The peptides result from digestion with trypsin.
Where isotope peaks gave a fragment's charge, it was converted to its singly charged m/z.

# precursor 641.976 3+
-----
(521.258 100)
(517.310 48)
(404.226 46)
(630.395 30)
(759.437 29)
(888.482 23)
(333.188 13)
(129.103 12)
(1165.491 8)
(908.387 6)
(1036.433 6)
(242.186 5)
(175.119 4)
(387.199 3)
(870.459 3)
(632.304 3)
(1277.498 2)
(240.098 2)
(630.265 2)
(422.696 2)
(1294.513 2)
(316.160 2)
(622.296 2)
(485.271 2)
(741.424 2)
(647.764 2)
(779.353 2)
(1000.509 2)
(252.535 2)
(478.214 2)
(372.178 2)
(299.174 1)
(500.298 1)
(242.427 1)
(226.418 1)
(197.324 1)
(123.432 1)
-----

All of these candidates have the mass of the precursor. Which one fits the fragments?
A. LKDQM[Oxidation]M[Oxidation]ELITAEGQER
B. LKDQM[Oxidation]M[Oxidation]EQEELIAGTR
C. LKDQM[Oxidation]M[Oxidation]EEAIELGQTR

B - LKDQM[Oxidation]M[Oxidation]EQEELIAGTR. b and y ions with a match: 6 for A, 13 for B and 7 for C.

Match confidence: 98%
Interpreted peaks:
| m/z | ion |
|---|---|
| 175.119 | y1 |
| 242.186 | b2 |
| 316.160 | y3-NH3 |
| 333.188 | y3 |
| 372.178 | int. EEL |
| 387.199 | y4-NH3 |
| 404.226 | y4 |
| 485.271 | b4 |
| 517.310 | y5 |
| 630.395 | y6 |
| 632.304 | b5 |
| 647.764 | b10^2+ |
| 741.424 | y7-H2O |
| 759.437 | y7 |
| 888.482 | y8 |
| 908.387 | b7 |
| 1165.491 | b9 |
| 1277.498 | b10-NH3 |